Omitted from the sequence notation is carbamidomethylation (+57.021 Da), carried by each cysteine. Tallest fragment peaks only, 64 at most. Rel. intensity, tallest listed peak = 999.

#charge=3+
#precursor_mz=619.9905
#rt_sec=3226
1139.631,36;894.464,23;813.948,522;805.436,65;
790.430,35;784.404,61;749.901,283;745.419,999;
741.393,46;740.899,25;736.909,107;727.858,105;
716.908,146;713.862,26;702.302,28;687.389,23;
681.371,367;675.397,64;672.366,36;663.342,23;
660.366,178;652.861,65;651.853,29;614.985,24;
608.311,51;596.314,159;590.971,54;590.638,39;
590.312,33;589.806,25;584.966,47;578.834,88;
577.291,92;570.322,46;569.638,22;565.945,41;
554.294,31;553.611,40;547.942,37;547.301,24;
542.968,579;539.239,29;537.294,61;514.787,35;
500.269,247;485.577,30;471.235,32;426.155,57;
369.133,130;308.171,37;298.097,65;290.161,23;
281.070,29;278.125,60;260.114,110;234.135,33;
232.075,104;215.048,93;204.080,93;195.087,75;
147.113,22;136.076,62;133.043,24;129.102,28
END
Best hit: ACHGIYPLRDVCIRK (0.99)
PTMs: only the fixed ones
Calculated mass: 1856.9502 Da
Mass error: -0.3 ppm
Cleavages seen: 9 of 14
Residues the ladder does not order: P7-R9, V11-R14
Explained peaks: 129.102 [y1-H2O] | 133.043 [imm C(cam)] | 136.076 [imm Y] | 147.113 [y1] | 195.087 [HG internal] | 204.080 [a2] | 232.075 [b2] | 298.097 [CH internal] | 308.171 [HGI internal] | 369.133 [b3] | 426.155 [b4] | 471.235 [HGIY internal] | 539.239 [b5] | 542.968 [y13+++] | 570.322 [y9-NH3++] | 578.834 [y9++] | 596.314 [y14+++] | 651.853 [y10-NH3++] | 660.366 [y10++] | 675.397 [y5] | 702.302 [b6] | 716.908 [y11++] | 736.909 [y12-NH3++] | 745.419 [y12++] | 790.430 [y6] | 805.436 [y13-NH3++] | 813.948 [y13++] | 1139.631 [y9-NH3]

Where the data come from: The material is from Trichoplusia ni. The sample: strain: High Five cells; material: purified recombinant human UBR4/KCMF1/CALM1 complex with copurified insect proteins; extract: HisTrap affinity and size-exclusion purification. Protease for the digest: trypsin. How were the spectra acquired? On Orbitrap Exploris 480, using HCD.